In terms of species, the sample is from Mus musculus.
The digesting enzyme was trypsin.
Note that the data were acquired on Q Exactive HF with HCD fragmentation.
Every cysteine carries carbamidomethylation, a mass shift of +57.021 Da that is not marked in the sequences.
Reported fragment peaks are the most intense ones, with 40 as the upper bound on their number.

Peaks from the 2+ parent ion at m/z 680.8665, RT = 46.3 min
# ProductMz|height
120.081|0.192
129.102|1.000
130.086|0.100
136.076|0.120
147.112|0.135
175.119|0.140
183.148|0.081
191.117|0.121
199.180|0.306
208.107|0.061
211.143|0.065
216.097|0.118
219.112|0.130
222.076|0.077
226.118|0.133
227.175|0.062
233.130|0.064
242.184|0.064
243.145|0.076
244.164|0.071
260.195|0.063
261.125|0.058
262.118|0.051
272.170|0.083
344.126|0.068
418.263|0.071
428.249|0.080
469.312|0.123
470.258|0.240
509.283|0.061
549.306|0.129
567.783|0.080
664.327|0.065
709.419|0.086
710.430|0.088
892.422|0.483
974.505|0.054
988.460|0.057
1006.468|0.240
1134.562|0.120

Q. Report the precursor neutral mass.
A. It is 1359.718 Da, since (m/z − 1.00728) × 2 gives that value.

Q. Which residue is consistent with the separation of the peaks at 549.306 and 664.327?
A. Gap: 115.021 | Match: aspartate (D) | Residue mass: 115.027

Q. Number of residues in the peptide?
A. 12 residues.

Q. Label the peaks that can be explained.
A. y1-H2O = 129.10, y8 = 892.42, a2 = 199.18, y9 = 1006.47, y1 = 147.11, y5 = 549.31, b4 = 469.31, y10 = 1134.56, y1-NH3 = 130.09, y10²⁺ = 567.78, y4 = 418.26, internal PMD = 344.13, y6 = 664.33, y2-H2O = 242.18, y2 = 260.20, b2 = 227.18, y9-H2O = 988.46

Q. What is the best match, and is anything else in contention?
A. IIKNPMDMGTIK
Estimated confidence: firm, 99%

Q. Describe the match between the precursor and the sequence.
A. The computed m/z is 680.8700; the error is therefore -5.1 ppm.

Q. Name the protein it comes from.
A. Bromodomain-containing protein 3 (Brd3, Q8K2F0), residues 75 to 86.

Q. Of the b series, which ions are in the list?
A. b2 and b4.